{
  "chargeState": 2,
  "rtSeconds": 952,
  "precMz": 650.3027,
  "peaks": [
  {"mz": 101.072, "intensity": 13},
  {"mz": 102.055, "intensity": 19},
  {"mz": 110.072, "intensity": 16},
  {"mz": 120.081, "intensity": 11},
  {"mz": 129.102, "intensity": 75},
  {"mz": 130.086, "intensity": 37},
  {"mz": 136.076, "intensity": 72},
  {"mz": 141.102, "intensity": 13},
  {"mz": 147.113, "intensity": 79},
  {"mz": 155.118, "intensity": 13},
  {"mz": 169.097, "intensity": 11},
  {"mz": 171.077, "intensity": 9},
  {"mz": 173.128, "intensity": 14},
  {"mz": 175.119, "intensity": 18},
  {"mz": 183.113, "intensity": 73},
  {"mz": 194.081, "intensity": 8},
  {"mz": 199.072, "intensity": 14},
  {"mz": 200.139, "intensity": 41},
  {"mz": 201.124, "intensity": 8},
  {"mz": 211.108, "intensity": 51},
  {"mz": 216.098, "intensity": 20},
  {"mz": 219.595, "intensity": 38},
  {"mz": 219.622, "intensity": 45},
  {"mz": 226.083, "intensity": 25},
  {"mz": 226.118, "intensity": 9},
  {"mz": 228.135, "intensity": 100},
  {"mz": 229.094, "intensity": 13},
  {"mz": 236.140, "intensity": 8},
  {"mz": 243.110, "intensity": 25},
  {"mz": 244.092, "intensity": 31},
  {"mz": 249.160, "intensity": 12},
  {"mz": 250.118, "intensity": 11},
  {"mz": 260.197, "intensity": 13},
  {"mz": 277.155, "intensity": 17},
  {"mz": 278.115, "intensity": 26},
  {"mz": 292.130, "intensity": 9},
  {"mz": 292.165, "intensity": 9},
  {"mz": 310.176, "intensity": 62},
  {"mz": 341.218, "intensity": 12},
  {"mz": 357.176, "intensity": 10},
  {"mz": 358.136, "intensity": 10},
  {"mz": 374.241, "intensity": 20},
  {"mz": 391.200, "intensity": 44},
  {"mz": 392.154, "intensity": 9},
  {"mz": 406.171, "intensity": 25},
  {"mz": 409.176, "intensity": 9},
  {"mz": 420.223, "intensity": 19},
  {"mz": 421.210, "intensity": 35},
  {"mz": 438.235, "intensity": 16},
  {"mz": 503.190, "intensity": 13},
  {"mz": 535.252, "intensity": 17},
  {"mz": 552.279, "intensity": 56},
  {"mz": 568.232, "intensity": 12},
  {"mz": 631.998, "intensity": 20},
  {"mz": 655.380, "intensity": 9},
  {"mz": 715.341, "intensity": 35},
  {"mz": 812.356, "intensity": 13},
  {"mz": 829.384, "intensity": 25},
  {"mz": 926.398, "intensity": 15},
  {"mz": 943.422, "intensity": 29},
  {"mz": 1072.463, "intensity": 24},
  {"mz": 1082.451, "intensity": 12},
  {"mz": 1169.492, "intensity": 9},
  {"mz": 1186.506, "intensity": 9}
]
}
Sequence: LNENNYNQYK (confidence 99%)
Mods: none
Chemical formula: C56H82N16O20
Calculated mass: 1298.5891 Da
Error: +1.3 ppm
Bonds covered: 9 of 9
Identified fragments:
- Q immonium, 101.072
- E immonium, 102.055
- y1-H2O, 129.102
- y1-NH3, 130.086
- Y immonium, 136.076
- y1, 147.113
- a2, 200.139
- b2-NH3, 211.108
- internal NE-CO, 216.098
- internal NE-H2O, 226.083
- b2, 228.135
- internal NN, 229.094
- internal NQ, 243.110
- internal NE, 244.092
- internal NY-CO, 250.118
- internal NY, 278.115
- internal QY, 292.130
- y2-H2O, 292.165
- y2, 310.176
- b3, 357.176
- internal NEN, 358.136
- internal NNY, 392.154
- internal YNQ, 406.171
- y3-H2O, 420.223
- y3-NH3, 421.210
- y3, 438.235
- y4-NH3, 535.252
- y4, 552.279
- b5-NH3, 568.232
- y5, 715.341
- y6-NH3, 812.356
- y6, 829.384
- y7-NH3, 926.398
- y7, 943.422
- y8, 1072.463
- y9-NH3, 1169.492
- y9, 1186.506

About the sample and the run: Species of origin: Plasmodium falciparum 3D7. Sample details: genotype: episomal PfRbx1-myc expression; treatment: Myc-Trap immunoprecipitation; extract: anti-Myc immunoprecipitate eluate. Protease for the digest: trypsin. The peptide ions were fragmented by HCD; the mass spectrometer was Q Exactive HF.